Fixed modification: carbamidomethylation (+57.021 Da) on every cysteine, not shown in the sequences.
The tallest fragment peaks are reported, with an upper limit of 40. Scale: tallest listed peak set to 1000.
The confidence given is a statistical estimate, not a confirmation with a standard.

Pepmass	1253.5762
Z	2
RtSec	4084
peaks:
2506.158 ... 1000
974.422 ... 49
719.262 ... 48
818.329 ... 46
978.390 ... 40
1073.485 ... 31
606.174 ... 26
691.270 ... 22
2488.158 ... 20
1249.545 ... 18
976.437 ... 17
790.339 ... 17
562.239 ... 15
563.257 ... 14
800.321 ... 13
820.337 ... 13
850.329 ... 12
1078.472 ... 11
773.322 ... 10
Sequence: GCSADDIVGVVAITAVQCQADDNK
Confidence in the match: 90%
Modifications: only the fixed ones; Elemental formula: C101H168N30O40S2; Calculated mass: 2505.1476 Da; Intensity explained: 24%; Backbone bonds with an ion: 9 of 23; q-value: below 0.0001
Peak assignments: 562.239 [y5], 606.174 [b6], 691.270 [a7], 719.262 [b7], 790.339 [a8], 800.321 [b8-H2O], 818.329 [b8], 850.329 [y7], 974.422 [b10], 978.390 [y8], 1073.485 [b11], 1249.545 [y11]

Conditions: The digest was prepared with trypsin.